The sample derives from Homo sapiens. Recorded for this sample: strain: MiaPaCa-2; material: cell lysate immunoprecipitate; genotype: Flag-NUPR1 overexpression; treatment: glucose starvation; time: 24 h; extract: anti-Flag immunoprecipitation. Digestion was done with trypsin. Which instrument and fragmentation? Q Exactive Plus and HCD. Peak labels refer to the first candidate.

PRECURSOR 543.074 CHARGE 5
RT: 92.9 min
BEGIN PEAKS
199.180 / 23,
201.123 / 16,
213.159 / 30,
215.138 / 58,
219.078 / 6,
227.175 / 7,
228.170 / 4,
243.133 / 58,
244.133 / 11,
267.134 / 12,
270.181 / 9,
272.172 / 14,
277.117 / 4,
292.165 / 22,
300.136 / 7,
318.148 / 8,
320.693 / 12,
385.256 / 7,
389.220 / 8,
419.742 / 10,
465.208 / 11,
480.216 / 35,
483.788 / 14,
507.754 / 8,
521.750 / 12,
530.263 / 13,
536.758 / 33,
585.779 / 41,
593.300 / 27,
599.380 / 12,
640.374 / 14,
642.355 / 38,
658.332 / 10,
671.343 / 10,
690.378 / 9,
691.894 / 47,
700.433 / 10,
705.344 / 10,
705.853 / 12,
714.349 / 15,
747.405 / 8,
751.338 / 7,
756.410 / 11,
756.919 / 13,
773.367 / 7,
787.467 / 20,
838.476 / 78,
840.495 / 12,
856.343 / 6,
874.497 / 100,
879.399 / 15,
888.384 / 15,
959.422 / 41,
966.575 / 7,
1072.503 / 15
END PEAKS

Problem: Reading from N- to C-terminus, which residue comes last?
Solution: K, that is, lysine.

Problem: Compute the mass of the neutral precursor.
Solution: Evaluating 5 × (m/z − 1.00728) gives 2710.334 Da.

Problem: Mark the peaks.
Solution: 658.33 = y(5) | 773.37 = y(6) | 888.38 = y(7) | 959.42 = y(8) | 480.22 = y(8)^2 | 1072.50 = y(9) | 536.76 = y(9)^2 | 593.30 = y(10)^2 | 671.34 = y(12)^2 | 292.17 = b(2) | 389.22 = b(3) | 465.21 = b(8)^2 | 521.75 = b(9)^2 | 585.78 = b(10)^2 | 714.35 = b(13)^2 | 705.85 = y(13)-18^2 | 705.34 = b(13)-18^2 | 270.18 = int(GVL)

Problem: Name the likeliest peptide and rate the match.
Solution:
1) YKPNSSHDIQLSGVLIADDHC(cam)TIK, probability 99%
Another precursor seems to contribute: VLSSTTLLPR (2+, m/z 543.83): 213.16 = b(2) | 272.17 = y(2) | 385.26 = y(3) | 700.43 = y(6) | 787.47 = y(7) | 874.50 = y(8)